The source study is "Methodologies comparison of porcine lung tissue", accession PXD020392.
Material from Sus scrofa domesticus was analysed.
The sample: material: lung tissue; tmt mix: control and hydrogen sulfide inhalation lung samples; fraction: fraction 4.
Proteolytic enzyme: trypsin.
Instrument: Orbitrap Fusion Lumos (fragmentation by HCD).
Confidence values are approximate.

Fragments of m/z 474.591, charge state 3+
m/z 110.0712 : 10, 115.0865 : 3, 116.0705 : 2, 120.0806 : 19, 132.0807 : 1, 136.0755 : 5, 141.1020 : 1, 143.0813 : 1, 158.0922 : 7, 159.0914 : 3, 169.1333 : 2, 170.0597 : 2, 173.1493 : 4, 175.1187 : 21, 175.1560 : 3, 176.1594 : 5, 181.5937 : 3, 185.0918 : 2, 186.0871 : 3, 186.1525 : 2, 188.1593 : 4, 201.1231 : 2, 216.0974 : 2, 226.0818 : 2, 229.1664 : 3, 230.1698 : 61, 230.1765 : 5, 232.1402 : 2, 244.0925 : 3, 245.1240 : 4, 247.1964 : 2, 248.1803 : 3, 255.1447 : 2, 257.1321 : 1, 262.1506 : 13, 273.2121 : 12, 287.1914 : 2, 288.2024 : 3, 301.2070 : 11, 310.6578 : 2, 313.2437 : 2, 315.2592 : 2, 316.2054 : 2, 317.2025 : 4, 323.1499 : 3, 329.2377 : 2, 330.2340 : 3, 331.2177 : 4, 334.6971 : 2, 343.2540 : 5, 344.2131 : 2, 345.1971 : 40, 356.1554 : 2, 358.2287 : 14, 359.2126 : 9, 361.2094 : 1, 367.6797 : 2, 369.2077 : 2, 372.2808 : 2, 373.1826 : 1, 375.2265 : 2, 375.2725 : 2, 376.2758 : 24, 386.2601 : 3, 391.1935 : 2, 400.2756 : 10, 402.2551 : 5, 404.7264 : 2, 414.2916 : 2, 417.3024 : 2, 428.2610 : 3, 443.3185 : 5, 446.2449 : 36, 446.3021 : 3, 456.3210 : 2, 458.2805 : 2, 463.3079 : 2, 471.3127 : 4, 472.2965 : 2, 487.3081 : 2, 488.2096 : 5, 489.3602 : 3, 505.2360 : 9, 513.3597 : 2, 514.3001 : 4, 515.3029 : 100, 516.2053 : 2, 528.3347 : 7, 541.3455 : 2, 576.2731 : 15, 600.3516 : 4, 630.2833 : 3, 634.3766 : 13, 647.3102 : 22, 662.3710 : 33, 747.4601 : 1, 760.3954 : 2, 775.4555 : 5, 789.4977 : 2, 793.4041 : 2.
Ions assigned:
175.1187 → y1 +R
262.1506 → y2 +S
391.1935 → y3 +E
505.2360 → y4 +N
576.2731 → y5 +A
647.3102 → y6 +A
760.3954 → y7 +L
301.2070 → b1 +[TMT6plex]-A
400.2756 → b2 +V
515.3029 → b3 +D
662.3710 → b4 +F
775.4555 → b5 +L
158.0922 → y1-NH3
245.1240 → y2-NH3
373.1826 → y3-H2O
488.2096 → y4-NH3
630.2833 → y6-NH3
273.2121 → a1
372.2808 → a2
487.3081 → a3
634.3766 → a4
747.4601 → a5
115.0865 → internal AA-CO
143.0813 → internal AA
186.0871 → internal AN
216.0974 → internal NE-CO
226.0818 → internal NE-H2O
244.0925 → internal NE
120.0806 → imm. F
230.1698 → cleaved tag
Plausible peptides:
1. [TMT6plex]-AVDFLAANESR: 99%
PTMs: a TMT 6/10/11-plex tag on the N-terminus; Matched intensity: 56%; Bond coverage: 10 of 10; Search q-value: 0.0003; Protein match: Inner nuclear membrane protein Man1 (LEMD3, A0A0K1SB73); Organism: Sus scrofa; Precursor neutral mass: 1420.751 Da